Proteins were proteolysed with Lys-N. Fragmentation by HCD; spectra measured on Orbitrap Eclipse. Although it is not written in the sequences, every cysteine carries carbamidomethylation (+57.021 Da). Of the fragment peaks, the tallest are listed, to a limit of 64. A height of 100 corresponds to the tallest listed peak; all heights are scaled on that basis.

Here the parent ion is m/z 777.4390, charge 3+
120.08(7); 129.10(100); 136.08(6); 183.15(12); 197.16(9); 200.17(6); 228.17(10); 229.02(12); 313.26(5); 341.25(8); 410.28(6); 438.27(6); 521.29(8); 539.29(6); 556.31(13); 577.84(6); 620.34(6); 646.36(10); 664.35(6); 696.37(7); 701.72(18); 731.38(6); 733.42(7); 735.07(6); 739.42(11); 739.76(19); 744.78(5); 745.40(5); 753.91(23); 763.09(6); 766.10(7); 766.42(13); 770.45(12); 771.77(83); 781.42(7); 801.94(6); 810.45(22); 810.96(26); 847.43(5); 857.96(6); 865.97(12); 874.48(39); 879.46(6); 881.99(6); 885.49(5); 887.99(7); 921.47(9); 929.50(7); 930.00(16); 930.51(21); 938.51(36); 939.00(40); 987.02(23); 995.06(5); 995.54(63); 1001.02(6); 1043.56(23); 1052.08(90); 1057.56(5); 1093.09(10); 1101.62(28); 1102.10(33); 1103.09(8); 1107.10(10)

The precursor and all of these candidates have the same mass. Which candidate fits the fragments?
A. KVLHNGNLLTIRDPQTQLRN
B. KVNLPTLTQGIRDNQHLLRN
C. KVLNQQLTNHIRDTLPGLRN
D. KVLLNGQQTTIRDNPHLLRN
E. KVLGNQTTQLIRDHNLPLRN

Answer: C, KVLNQQLTNHIRDTLPGLRN.

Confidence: confident
Marked peaks: 556.31: y5 | 770.45: y7 | 885.49: y8 | 521.29: y9++ | 577.84: y10++ | 646.36: y11++ | 753.91: y13++ | 810.45: y14++ | 874.48: y15++ | 938.51: y16++ | 995.54: y17++ | 1052.08: y18++ | 701.72: y18+++ | 1101.62: y19++ | 228.17: b2 | 341.25: b3 | 887.99: b15++ | 539.29: y5-NH3 | 745.40: y13-NH3++ | 801.94: y14-NH3++ | 865.97: y15-NH3++ | 929.50: y16-H2O++ | 930.00: y16-NH3++ | 987.02: y17-NH3++ | 1043.56: y18-NH3++ | 1093.09: y19-NH3++ | 438.27: b4-NH3 | 200.17: a2 | 313.26: a3 | 771.77: prec-NH3+++